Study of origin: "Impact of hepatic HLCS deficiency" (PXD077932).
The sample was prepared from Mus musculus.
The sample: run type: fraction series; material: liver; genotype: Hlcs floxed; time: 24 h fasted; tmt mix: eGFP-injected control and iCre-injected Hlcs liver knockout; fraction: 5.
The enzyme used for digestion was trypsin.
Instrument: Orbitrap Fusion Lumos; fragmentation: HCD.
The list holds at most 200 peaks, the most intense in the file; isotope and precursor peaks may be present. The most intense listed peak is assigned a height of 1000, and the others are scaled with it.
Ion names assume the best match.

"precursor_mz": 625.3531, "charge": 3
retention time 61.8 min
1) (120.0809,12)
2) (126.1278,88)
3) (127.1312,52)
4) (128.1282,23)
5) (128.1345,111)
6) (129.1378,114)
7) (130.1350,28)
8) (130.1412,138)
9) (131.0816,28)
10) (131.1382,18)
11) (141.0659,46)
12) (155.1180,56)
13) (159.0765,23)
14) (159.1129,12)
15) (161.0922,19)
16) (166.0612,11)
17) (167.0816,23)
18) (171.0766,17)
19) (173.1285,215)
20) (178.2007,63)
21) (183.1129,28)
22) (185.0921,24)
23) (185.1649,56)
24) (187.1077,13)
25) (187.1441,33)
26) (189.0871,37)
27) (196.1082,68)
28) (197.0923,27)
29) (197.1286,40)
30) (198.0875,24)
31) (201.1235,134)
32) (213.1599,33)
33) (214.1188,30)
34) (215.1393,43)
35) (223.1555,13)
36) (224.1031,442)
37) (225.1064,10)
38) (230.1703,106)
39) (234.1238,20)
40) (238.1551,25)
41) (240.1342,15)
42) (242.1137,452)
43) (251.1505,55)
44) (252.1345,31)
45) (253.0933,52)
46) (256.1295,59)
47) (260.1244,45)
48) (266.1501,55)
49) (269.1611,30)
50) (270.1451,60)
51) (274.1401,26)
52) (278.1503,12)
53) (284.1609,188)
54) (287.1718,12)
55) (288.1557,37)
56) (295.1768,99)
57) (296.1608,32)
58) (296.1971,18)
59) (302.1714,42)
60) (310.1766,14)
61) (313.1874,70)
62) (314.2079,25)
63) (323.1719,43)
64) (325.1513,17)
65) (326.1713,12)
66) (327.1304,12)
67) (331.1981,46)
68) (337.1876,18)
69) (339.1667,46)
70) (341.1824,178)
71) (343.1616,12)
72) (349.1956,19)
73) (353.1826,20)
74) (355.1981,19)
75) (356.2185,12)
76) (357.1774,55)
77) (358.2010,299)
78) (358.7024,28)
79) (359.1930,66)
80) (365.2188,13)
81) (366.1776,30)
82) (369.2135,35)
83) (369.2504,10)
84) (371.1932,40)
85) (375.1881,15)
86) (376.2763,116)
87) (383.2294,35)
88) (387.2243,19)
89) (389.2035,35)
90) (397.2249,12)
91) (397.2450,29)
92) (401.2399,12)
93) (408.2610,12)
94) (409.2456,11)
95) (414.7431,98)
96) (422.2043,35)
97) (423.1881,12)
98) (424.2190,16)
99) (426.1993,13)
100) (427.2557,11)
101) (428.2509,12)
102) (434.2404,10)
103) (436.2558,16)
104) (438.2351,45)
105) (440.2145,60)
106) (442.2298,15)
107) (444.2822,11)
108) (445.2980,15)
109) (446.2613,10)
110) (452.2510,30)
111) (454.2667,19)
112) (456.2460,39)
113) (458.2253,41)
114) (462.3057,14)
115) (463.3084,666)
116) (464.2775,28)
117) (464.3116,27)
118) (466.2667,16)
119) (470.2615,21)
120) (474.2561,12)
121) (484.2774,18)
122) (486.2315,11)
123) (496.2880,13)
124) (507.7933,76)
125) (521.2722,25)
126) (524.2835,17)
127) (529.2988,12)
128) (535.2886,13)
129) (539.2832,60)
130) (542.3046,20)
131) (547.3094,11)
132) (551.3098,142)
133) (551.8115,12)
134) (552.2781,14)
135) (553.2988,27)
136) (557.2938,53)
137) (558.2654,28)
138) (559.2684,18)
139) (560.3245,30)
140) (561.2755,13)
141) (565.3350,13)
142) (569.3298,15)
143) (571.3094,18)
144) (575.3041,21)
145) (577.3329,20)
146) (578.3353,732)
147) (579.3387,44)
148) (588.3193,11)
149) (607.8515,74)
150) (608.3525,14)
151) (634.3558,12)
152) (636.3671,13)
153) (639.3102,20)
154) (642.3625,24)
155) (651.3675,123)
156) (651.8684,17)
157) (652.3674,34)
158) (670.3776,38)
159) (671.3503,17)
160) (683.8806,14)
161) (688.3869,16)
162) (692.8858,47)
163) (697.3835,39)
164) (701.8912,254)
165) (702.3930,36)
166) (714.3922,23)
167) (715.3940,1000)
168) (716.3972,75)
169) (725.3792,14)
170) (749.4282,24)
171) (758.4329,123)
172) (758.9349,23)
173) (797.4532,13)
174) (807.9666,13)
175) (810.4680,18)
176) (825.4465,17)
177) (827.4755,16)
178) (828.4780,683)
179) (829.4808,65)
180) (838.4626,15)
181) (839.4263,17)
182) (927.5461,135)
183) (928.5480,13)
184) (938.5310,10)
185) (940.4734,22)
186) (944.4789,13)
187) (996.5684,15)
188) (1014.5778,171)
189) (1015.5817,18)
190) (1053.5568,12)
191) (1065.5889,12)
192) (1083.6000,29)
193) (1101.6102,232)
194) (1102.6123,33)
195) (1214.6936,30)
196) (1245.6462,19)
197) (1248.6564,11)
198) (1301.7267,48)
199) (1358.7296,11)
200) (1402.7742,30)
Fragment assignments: reporter 126.1278 | reporter 127.1312 | reporter 128.1282 | reporter 128.1345 | reporter 129.1378 | reporter 130.1350 | reporter 130.1412 | reporter 131.1382 | b2-H2O 141.0659 | b2 159.0765 | int(SV-CO) 159.1129 | int(TS-CO) 161.0922 | int(TS-H2O) 171.0766 | int(TV-CO) 173.1285 | int(TV-H2O) 183.1129 | int(VI-CO) 185.1649 | int(SV) 187.1077 | int(IT-CO) 187.1441 | int(TS) 189.0871 | int(IT-H2O) 197.1286 | int(TV) 201.1235 | int(VI) 213.1599 | int(IT) 215.1393 | y2-H2O^2 223.1555 | whole tag 230.1703 | b3-H2O 242.1137 | int(LH) 251.1505 | int(HD) 253.0933 | int(SSV-H2O) 256.1295 | b3 260.1244 | int(SLS-H2O) 270.1451 | int(SSV) 274.1401 | int(TTV-H2O) 284.1609 | int(SLS) 288.1557 | int(TVI-H2O) 296.1971 | int(TTV) 302.1714 | int(TVI) 314.2079 | a4 331.1981 | b4-H2O 341.1824 | y4-H2O^2 349.1956 | y4^2 358.2010 | y4^2+i 358.7024 | b4 359.1930 | int(LHD) 366.1776 | int(SLSS) 375.1881 | y1 376.2763 | int(LSSV) 387.2243 | int(TSLS) 389.2035 | int(VITS) 401.2399 | y5^2 414.7431 | y2-H2O 445.2980 | b5-H2O 454.2667 | y2 463.3084 | y6^2 464.2775 | y2+i 464.3116 | y7^2 507.7933 | y8-H2O^2 542.3046 | y8^2 551.3098 | y8^2+i 551.8115 | y3-H2O 560.3245 | y3 578.3353 | y3+i 579.3387 | y9^2 607.8515 | y9^2+i 608.3525 | y10-H2O^2 642.3625 | y10^2 651.3675 | y10^2+i 651.8684 | y11-H2O^2 692.8858 | y4-H2O 697.3835 | y11^2 701.8912 | y11^2+i 702.3930 | y4 715.3940 | y4+i 716.3972 | y12-H2O^2 749.4282 | y12^2 758.4329 | y12^2+i 758.9349 | y13^2 807.9666 | y5-H2O 810.4680 | y5 828.4780 | y5+i 829.4808 | y6 927.5461 | y6+i 928.5480 | y7-H2O 996.5684 | y7 1014.5778 | y7+i 1015.5817 | y8-H2O 1083.6000 | y8 1101.6102 | y8+i 1102.6123 | y9 1214.6936 | y10 1301.7267 | y11 1402.7742
Best hit: GTTVITSLSSVLHDSK[+229.1629] [99%]
Mods: a TMT 6/10/11-plex tag on K16; Intensity explained: 75%; Backbone bonds with an ion: 14 of 15; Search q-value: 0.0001; Source protein: Cytochrome P450 2C29 (Cyp2c29, Q64458); Location: 384-399